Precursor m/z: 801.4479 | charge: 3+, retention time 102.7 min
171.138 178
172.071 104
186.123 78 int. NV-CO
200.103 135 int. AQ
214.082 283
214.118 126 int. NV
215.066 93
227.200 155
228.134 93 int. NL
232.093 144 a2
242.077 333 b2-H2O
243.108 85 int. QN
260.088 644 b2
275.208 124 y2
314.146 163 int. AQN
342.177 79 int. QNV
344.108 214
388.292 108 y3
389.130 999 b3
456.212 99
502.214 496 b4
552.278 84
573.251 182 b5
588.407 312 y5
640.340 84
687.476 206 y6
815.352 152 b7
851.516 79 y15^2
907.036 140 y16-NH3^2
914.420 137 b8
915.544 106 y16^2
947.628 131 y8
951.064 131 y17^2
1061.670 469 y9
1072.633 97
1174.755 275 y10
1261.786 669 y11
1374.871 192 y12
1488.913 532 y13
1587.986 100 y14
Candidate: (+57.02)-SDELAQNVNLSINFLVSLLKK, probability 75%

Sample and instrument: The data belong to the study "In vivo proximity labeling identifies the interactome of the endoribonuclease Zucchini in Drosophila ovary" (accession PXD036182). The sample derives from Drosophila melanogaster. Ovaries lysed in SDS, acetone precipitated, urea denatured, reduced, alkylated, trypsin digested; biotinylated peptides enriched on streptavidin beads and eluted with acetonitrile/TFA; label-free LC-MS/MS on Orbitrap Eclipse. The sample: material: ovary; genotype: transgenic Zucchini-TurboID; treatment: bait: Zucchini-TurboID; extract: streptavidin-enriched biotinylated peptides. Peptides were generated by digestion with trypsin. Measured on Orbitrap Eclipse (HCD).